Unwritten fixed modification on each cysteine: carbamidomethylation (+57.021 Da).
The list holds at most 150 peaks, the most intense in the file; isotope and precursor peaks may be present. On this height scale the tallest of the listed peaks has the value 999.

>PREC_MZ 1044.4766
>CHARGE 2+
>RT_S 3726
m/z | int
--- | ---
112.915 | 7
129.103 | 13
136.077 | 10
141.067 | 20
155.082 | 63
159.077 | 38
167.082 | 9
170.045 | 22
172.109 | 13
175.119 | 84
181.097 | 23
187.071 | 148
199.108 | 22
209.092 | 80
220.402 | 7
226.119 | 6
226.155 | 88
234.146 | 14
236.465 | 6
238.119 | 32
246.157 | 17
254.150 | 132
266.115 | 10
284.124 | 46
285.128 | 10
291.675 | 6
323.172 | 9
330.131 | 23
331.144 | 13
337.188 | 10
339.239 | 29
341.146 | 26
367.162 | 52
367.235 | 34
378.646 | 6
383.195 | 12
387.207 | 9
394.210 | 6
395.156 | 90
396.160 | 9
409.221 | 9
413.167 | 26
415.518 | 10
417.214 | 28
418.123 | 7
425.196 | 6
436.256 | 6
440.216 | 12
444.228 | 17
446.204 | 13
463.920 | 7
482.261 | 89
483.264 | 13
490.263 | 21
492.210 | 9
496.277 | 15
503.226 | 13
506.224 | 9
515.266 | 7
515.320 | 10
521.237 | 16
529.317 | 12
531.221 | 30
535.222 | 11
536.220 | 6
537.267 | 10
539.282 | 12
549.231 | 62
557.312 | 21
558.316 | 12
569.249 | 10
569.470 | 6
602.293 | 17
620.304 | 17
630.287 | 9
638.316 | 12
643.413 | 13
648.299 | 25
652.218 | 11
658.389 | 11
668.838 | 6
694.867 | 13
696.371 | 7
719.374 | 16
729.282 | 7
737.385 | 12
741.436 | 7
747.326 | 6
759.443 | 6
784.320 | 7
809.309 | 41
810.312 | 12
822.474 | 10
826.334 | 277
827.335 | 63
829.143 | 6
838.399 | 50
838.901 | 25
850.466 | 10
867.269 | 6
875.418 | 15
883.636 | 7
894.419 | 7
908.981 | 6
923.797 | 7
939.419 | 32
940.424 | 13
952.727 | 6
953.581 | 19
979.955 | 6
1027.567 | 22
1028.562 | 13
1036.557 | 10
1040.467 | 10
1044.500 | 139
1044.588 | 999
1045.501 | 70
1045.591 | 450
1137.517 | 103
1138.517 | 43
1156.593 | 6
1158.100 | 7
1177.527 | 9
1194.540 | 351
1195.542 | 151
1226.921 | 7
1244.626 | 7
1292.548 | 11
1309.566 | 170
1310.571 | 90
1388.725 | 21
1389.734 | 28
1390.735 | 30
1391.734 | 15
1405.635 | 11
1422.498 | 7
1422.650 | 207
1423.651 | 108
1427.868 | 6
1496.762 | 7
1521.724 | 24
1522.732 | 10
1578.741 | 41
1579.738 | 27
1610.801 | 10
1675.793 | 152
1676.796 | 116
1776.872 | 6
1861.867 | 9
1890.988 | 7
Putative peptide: EPGEPGVLDGPTLPCCYAR, probability 0.99
Elemental formula: C89H138N24O30S2
Intensity explained: 54%
Peaks accounted for: 136.08 [imm(Y)], 155.08 [internal-PG], 159.08 [internal-GE-CO], 175.12 [y1], 187.07 [internal-GE], 199.11 [a2], 209.09 [b2-H2O], 246.16 [y2], 254.15 [internal-PGV], 266.12 [b3-H2O], 284.12 [b3], 285.13 [b3 isotope], 341.15 [internal-GEPG], 367.24 [internal-PGVL], 383.20 [internal-EPGV], 395.16 [b4-H2O], 396.16 [b4-H2O isotope], 409.22 [y3], 413.17 [b4], 418.12 [internal-PCC], 482.26 [internal-PGVLD], 483.26 [internal-PGVLD isotope], 492.21 [b5-H2O], 537.27 [internal-PGEPGV], 539.28 [internal-PGVLDG], 549.23 [b6-H2O], 569.25 [y4], 648.30 [b7-H2O], 652.22 [internal-PCCYA], 729.28 [y5], 809.31 [y6-NH3], 810.31 [y6-NH3 isotope], 826.33 [y6], 827.34 [y6 isotope], 838.40 [y15^2], 838.90 [y15^2 isotope], 894.42 [b9], 939.42 [y7], 940.42 [y7 isotope], 979.96 [y18^2], 1040.47 [y8], 1137.52 [y9], 1138.52 [y9 isotope], 1194.54 [y10], 1195.54 [y10 isotope], 1244.63 [b13-H2O], 1292.55 [y11-NH3], 1309.57 [y11], 1310.57 [y11 isotope], 1405.64 [y12-NH3], 1422.65 [y12], 1423.65 [y12 isotope], 1521.72 [y13], 1522.73 [y13 isotope], 1578.74 [y14], 1579.74 [y14 isotope], 1675.79 [y15], 1676.80 [y15 isotope], 1861.87 [y17]

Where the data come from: Biological source: Homo sapiens. Sample conditions: clinical group: histologically normal; time: adult; material: frontal cortex; extract: basic reversed-phase peptide fractionation; method: basic reversed-phase fractionation, LTQ Orbitrap Elite; fraction: 04. Digestion protease: trypsin. Tandem mass spectra were obtained by HCD.